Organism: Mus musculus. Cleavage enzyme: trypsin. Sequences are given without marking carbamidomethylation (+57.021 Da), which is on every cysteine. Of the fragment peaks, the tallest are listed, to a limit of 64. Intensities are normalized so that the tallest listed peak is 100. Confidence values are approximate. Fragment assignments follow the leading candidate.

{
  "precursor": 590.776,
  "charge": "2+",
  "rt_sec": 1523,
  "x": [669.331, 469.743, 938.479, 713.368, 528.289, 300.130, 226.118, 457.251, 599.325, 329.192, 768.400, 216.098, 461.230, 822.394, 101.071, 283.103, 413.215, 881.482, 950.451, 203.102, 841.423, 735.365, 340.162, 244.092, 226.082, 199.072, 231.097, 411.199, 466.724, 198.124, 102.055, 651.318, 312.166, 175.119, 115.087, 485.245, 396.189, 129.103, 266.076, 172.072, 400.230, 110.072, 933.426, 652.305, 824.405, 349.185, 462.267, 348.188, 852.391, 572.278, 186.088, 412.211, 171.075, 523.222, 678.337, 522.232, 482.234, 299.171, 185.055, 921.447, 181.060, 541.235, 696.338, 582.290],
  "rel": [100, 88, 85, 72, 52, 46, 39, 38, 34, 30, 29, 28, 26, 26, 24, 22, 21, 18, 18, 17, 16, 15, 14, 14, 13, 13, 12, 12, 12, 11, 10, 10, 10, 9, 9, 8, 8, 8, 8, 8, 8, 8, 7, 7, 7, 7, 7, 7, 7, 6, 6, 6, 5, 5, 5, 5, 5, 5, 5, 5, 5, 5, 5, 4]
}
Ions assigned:
* 175.119 = y1
* 349.185 = y3
* 462.267 = y4
* 678.337 = y6
* 735.365 = y7
* 822.394 = y8
* 950.451 = y9
* 231.097 = b2
* 933.426 = y9-NH3
* 466.724 = y9-H2O 2+
* 203.102 = a2
* 101.071 = imm Q
* 102.055 = imm E
ID: TEQSGSELSSR (0.90)
Mods: none | Elemental formula: C45H77N15O22 | Theoretical neutral mass: 1179.5368 Da | Backbone bonds with an ion: 7 of 10 | From protein: Huntingtin-interacting protein 1-related protein (Hip1r, Q9JKY5) | Position in protein: 538-548 | Organism: Mus musculus | Measured neutral mass: 1179.537 Da | Stretches of unproven order: T1-E2, S6-E7
Another precursor seems to contribute: NEPQNAAGAPGR [z=2] - b2 244.092, y3 329.192, y4 400.230, y5 457.251, y6 528.289, y7 599.325, y8 713.368, y9 841.423, y10 938.479